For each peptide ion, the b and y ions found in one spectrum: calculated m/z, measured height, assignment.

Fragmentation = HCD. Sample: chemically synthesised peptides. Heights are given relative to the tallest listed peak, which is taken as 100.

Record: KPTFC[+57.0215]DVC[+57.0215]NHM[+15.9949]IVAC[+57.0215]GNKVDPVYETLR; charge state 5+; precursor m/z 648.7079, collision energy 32
175.12 → 17 = y1 / 226.15 → 8 = b2 / 288.20 → 5 = y2 / 327.20 → 1 = b3 / 341.18 → 11 = y5++ / 389.25 → 33 = y3 / 439.24 → 1 = y7++ / 469.53 → 1 = b11+++
474.27 → 2 = b4 / 518.29 → 47 = y4 / 546.29 → 1 = y9++ / 574.29 → 2 = y15+++ / 630.27 → 8 = b10++ / 681.36 → 100 = y5 / 703.79 → 14 = b11++ / 716.99 → 1 = b18+++
749.33 → 9 = b6 / 750.01 → 6 = b19+++ / 760.33 → 16 = b12++ / 775.89 → 4 = y13++ / 780.43 → 3 = y6 / 788.35 → 35 = b20+++ / 809.86 → 8 = b13++ / 811.40 → 8 = y14++
820.70 → 10 = b21+++ / 845.38 → 8 = b14++ / 853.73 → 5 = b22+++ / 877.48 → 6 = y7 / 992.50 → 2 = y8 / 1010.93 → 4 = b17++

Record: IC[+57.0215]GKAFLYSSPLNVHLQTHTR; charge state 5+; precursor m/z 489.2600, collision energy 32
175.12 → 16 = y1 / 207.12 → 5 = y3++ / 274.12 → 13 = b2 / 276.17 → 9 = y2 / 339.18 → 5 = b6++ / 378.21 → 5 = y6++ / 395.72 → 3 = b7++ / 413.23 → 10 = y3
439.25 → 72 = y11+++ / 446.74 → 36 = y7++ / 459.24 → 4 = b4 / 468.26 → 16 = y12+++ / 477.25 → 2 = b8++ / 496.28 → 12 = y8++ / 514.27 → 19 = y4 / 530.28 → 7 = b5
553.30 → 51 = y9++ / 609.84 → 39 = y10++ / 638.34 → 2 = y16+++ / 642.33 → 35 = y5 / 658.37 → 100 = y11++ / 677.34 → 38 = b6 / 677.36 → 38 = b18+++ / 701.88 → 27 = y12++
726.37 → 2 = b13++ / 745.40 → 31 = y13++ / 755.42 → 35 = y6 / 790.43 → 9 = b7 / 826.93 → 6 = y14++ / 892.47 → 33 = y7 / 991.54 → 7 = y8 / 1105.59 → 7 = y9

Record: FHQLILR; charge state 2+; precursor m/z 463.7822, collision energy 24
175.12 → 7 = y1 / 285.13 → 80 = b2 / 288.20 → 4 = y2 / 321.72 → 1 = y5++ / 390.25 → 81 = y6++ / 401.29 → 7 = y3 / 413.19 → 15 = b3 / 514.37 → 25 = y4
526.28 → 3 = b4 / 639.36 → 3 = b5 / 642.43 → 100 = y5 / 752.45 → 2 = b6 / 779.49 → 2 = y6

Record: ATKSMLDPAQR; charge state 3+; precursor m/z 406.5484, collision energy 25
173.09 → 6 = b2 / 175.12 → 5 = y1 / 236.14 → 67 = y4++ / 260.13 → 1 = b5++ / 293.65 → 5 = y5++ / 301.19 → 1 = b3 / 303.18 → 11 = y2 / 316.68 → 1 = b6++
350.19 → 1 = y6++ / 374.19 → 4 = b7++ / 374.21 → 23 = y3 / 388.22 → 2 = b4 / 422.72 → 1 = b8++ / 471.27 → 100 = y4 / 519.26 → 12 = b5 / 523.28 → 4 = y9++
573.80 → 3 = y10++ / 586.29 → 12 = y5 / 632.34 → 5 = b6 / 699.38 → 2 = y6 / 747.37 → 10 = b7 / 830.42 → 1 = y7 / 917.45 → 2 = y8

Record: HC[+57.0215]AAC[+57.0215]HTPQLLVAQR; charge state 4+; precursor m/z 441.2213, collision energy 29
175.12 → 15 = y1 / 298.10 → 7 = b2 / 303.18 → 11 = y2 / 369.13 → 7 = b3 / 374.21 → 57 = y3 / 419.66 → 16 = b7++ / 468.18 → 7 = b8++ / 473.28 → 100 = y4
532.21 → 94 = b9++ / 586.37 → 20 = y5 / 588.76 → 33 = b10++ / 600.20 → 3 = b5 / 645.30 → 3 = b11++ / 737.26 → 3 = b6 / 838.31 → 17 = b7

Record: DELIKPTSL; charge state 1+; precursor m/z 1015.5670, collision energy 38
219.13 → 2 = y2 / 245.08 → 100 = b2 / 320.18 → 2 = y3 / 358.16 → 30 = b3 / 417.23 → 7 = y4 / 545.33 → 6 = y5 / 696.39 → 1 = b6

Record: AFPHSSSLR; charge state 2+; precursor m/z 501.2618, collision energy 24
175.12 → 1 = y1 / 219.11 → 4 = b2 / 288.20 → 1 = y2 / 316.17 → 1 = b3 / 343.68 → 5 = y6++ / 375.24 → 1 = y3 / 392.21 → 100 = y7++ / 453.22 → 1 = b4
462.27 → 1 = y4 / 465.74 → 3 = y8++ / 540.26 → 1 = b5 / 549.30 → 7 = y5 / 686.36 → 4 = y6 / 783.41 → 13 = y7 / 827.40 → 1 = b8

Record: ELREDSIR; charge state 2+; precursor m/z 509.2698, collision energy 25
175.12 → 18 = y1 / 243.13 → 1 = b2 / 288.20 → 2 = y2 / 375.24 → 37 = y3 / 388.21 → 2 = y6++ / 399.24 → 2 = b3 / 444.75 → 100 = y7++ / 490.26 → 6 = y4
528.28 → 2 = b4 / 619.30 → 6 = y5 / 643.30 → 30 = b5 / 730.34 → 5 = b6 / 843.42 → 12 = b7

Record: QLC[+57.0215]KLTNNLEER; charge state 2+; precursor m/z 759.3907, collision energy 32
175.12 → 43 = y1 / 242.15 → 13 = b2 / 304.16 → 29 = y2 / 402.18 → 14 = b3 / 433.20 → 10 = y3 / 546.29 → 10 = y4 / 558.80 → 14 = y9++ / 638.82 → 48 = y10++
660.33 → 10 = y5 / 695.36 → 17 = y11++ / 774.37 → 32 = y6 / 875.42 → 97 = y7 / 988.51 → 100 = y8 / 1116.60 → 46 = y9 / 1276.63 → 64 = y10

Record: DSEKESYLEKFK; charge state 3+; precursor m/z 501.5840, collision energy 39
147.11 → 77 = y1 / 203.07 → 20 = b2 / 294.18 → 100 = y2 / 332.11 → 7 = b3 / 332.71 → 12 = y5++ / 422.28 → 53 = y3 / 457.75 → 3 = y7++ / 551.32 → 90 = y4
586.32 → 19 = y9++ / 589.25 → 23 = b5 / 664.40 → 56 = y5 / 676.28 → 47 = b6 / 827.47 → 12 = y6 / 839.34 → 13 = b7 / 914.50 → 15 = y7 / 1043.54 → 12 = y8

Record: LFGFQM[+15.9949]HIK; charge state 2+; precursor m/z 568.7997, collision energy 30
147.11 → 94 = y1 / 260.20 → 9 = y2 / 261.16 → 29 = b2 / 318.18 → 14 = b3 / 410.21 → 9 = y6++ / 438.72 → 33 = y7++ / 512.26 → 60 = y8++ / 672.35 → 15 = y5
819.42 → 8 = y6 / 876.44 → 100 = y7 / 1023.51 → 18 = y8